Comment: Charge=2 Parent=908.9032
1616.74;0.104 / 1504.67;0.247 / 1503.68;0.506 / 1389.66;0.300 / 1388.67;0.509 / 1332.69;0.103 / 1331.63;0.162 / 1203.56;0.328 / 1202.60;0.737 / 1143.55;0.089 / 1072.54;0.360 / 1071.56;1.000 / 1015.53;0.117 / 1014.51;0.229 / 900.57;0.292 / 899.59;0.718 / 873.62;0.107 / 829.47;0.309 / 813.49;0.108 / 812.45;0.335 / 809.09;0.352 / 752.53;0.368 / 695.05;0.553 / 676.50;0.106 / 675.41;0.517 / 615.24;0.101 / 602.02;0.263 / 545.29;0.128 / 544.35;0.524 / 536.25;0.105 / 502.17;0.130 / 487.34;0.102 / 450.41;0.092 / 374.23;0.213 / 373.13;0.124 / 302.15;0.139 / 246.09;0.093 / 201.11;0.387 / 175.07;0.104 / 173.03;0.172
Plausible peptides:
#1 AEIDGEMGDSHMGLQAR	99%
Elemental formula: C72H117N23O28S2
Calculated mass: 1815.7880 Da
Mass error: +2.1 ppm
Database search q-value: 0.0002
Observed mass: 1815.792 Da
Assignments:
173.03 a2
175.07 y1
201.11 b2
246.09 y2
374.23 y3
450.41 y8++
487.34 y4
536.25 y10++
544.35 y5
545.29 y5 isotope
602.02 y11++
615.24 b6
675.41 y6
676.50 y6 isotope
695.05 y13++
752.53 y14++
809.09 y15++
812.45 y7
813.49 y7 isotope
873.62 y16++
899.59 y8
900.57 y8 isotope
1014.51 y9
1015.53 y9 isotope
1071.56 y10
1072.54 y10 isotope
1202.60 y11
1203.56 y11 isotope
1331.63 y12
1332.69 y12 isotope
1388.67 y13
1389.66 y13 isotope
1503.68 y14
1504.67 y14 isotope
1616.74 y15

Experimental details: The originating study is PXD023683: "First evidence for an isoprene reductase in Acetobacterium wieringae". An anaerobic enrichment culture dominated by Acetobacterium wieringae (with a minor Comamonas sp.) was grown on H2/bicarbonate with or without isoprene to find proteins involved in isoprene reduction to methylbutene. Label-free comparative metaproteomics of replicate cultures from both conditions was combined with metagenome-assembled genomes. Enzyme used for proteolysis: trypsin. These are HCD spectra acquired on Orbitrap Fusion Lumos. MS2 resolution: low (0.5 m/z tolerance).